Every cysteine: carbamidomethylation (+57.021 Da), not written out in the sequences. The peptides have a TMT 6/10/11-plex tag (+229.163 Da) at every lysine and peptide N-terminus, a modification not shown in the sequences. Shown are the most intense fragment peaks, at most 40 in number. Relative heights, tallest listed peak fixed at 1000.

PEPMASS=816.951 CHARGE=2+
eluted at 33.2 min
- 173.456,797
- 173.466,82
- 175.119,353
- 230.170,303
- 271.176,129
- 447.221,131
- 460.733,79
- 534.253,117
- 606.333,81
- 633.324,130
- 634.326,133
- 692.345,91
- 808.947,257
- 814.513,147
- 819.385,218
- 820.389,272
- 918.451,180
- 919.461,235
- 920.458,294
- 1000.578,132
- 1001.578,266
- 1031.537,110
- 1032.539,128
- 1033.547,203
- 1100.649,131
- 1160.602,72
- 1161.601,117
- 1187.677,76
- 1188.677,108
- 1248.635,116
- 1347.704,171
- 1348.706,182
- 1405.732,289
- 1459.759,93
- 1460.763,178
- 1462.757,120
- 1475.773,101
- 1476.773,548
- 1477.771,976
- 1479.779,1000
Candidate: GCSVGEVLQSVLR
Assignment confidence: secure, 99%
Modified residues: only the fixed ones | Chemical formula: C66[13C]4H122N19[15N]O22S | Theoretical neutral mass: 1631.8868 Da | Share of listed intensity explained: 23% | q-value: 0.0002 | Neutral mass: 1631.887 Da | Residues the ladder does not order: G1-C2, G5-E6, Q9-L12
Labelled peaks: 175.119 -> y1 | 230.170 -> cleaved tag | 271.176 -> y2-NH3 | 447.221 -> b2 | 534.253 -> b3 | 633.324 -> b4 | 814.513 -> y7 | 819.385 -> b6 | 918.451 -> b7 | 1000.578 -> y9 | 1031.537 -> b8 | 1032.539 -> b8 M+1

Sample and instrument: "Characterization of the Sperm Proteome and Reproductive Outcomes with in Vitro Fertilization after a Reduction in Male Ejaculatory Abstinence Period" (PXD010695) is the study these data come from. The origin of the sample is Homo sapiens. Recorded for this sample: material: sperm from semen; clinical group: normal. The protein sample was treated with trypsin for digestion. The mass spectrometer used was Orbitrap Fusion, with HCD as the fragmentation method.